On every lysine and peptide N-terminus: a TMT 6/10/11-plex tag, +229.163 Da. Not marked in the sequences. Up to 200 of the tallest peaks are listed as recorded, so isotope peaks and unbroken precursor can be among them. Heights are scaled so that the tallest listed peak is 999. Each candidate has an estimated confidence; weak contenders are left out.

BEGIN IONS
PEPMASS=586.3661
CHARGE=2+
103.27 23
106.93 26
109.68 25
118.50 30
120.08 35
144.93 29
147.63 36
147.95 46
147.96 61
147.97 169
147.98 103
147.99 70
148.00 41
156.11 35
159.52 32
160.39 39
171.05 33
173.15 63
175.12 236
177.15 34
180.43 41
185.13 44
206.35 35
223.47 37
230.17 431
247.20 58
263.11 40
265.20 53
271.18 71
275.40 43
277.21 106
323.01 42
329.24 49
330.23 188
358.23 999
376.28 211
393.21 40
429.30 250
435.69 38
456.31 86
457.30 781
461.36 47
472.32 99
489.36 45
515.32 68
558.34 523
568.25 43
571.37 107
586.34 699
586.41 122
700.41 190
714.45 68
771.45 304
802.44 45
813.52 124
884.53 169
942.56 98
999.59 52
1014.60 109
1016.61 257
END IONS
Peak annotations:
y1 +R: 175.12
y4 +ALL: 472.32
y6 +IE: 714.45
y7 +V: 813.52
b3 +EVI: 571.37
b4 +E: 700.41
b5 +A: 771.45
b6 +L: 884.53
y2-NH3: 271.18
intact tag: 230.17
Peptide: EVIEALLR, probability 99%
Elemental formula: C50[13C]4H95N12[15N]O15; Calculated monoisotopic mass: 1170.7175 Da; Intensity explained: 23%; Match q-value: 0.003; Observed mass: 1170.718 Da

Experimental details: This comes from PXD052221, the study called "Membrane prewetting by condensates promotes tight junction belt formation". Sample: Canis lupus familiaris. Conditions of this sample: strain: MDCK-II. Protease used: trypsin. Instrument used: Orbitrap Fusion Lumos.